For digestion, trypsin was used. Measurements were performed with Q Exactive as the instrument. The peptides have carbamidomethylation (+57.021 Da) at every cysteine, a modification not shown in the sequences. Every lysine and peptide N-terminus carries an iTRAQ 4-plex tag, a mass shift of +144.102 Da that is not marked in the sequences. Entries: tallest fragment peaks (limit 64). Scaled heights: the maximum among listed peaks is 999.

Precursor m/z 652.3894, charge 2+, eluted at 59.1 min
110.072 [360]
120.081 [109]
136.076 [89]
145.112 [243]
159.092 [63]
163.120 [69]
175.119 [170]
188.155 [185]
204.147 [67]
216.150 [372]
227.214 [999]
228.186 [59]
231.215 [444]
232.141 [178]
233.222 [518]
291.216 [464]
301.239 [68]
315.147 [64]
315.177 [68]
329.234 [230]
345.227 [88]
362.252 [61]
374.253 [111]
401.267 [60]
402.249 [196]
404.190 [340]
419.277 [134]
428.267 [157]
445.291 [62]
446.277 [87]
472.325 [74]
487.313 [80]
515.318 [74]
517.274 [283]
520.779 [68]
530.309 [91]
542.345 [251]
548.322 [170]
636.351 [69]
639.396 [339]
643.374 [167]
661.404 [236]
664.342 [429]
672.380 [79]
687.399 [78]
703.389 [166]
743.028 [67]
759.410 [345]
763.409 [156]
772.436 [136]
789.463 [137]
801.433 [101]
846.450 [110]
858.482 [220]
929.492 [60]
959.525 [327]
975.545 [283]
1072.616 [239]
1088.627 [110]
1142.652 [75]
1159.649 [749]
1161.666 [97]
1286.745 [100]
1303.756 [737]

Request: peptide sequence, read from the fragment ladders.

At charge 2+, a precursor m/z of 652.3894 gives a neutral mass of 1302.764 Da.

Stepping through the y ions from the C-terminus, beginning from water plus a proton (19.018):
y1 291.216: +272.198 = K(+144.10)
y2 419.277: +128.061 = Q
y3 548.322: +129.045 = E
y4 661.404: +113.082 = L/I
y5 789.463: +128.059 = Q
y6 975.545: +186.082 = W
y7 1088.627: +113.082 = L/I
Delta (MH+ - last y): 215.14 = A with the terminal +144.10

b ions in order from the N-terminus, measured from a proton (1.007):
b1 216.150: +215.143 = A with the terminal +144.10
b2 329.234: +113.084 = L/I
b3 515.318: +186.084 = W
b4 643.374: +128.056 = Q

Matched peptide: AIWQLEQK. Calculated mass: 1302.754 Da. The ladders do not distinguish L from I.

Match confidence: highly likely, 90%
Assignments:
291.22 → y1
419.28 → y2
548.32 → y3
661.40 → y4
789.46 → y5
975.55 → y6
1088.63 → y7
216.15 → b1
329.23 → b2
515.32 → b3
643.37 → b4
401.27 → y2-H2O
402.25 → y2-NH3
530.31 → y3-H2O
772.44 → y5-NH3
188.16 → a1
301.24 → a2
487.31 → a3
159.09 → W immonium
145.11 → intact tag